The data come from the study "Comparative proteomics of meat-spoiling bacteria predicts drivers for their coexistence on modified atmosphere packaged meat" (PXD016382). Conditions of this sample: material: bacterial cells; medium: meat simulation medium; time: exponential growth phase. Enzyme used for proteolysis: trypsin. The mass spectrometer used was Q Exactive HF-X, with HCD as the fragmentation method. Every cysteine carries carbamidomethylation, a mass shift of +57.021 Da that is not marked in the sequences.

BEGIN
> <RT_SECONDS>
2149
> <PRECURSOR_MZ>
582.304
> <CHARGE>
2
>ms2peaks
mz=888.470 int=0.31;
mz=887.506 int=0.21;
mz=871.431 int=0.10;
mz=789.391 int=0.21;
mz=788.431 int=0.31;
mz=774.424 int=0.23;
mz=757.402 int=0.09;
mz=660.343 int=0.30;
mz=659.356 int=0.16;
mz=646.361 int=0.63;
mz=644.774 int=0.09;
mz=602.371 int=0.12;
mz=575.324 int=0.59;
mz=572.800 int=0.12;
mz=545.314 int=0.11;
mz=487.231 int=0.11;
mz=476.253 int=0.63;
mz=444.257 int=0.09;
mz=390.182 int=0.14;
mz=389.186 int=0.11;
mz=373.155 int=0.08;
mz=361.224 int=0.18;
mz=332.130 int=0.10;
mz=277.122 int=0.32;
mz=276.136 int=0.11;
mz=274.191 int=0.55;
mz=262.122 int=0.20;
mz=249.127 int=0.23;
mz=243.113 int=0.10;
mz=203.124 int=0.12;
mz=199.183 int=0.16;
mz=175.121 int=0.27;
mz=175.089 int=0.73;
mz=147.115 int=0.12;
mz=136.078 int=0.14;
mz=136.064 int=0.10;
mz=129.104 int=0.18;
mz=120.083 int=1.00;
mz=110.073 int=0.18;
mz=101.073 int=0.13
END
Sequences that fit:
1. GAFNQAVN(+0.98)SVR [firm]
Molecular formula: C49H78N16O17 | Calculated mass: 1162.5731 Da | Share of listed intensity explained: 55% | Observed mass: 1162.593 Da
Fragment assignments: a2 (101.073) | imm(F) (120.083) | y1 (175.121) | int. NQ (243.113) | int. FN (262.122) | y2 (274.191) | b3 (276.136) | y3 (361.224) | b4-NH3 (373.155) | b4 (390.182) | y4 (476.253) | y5 (575.324) | y6 (646.361) | y7-NH3 (757.402) | y7 (774.424) | y8-NH3 (871.431) | y8 (888.470)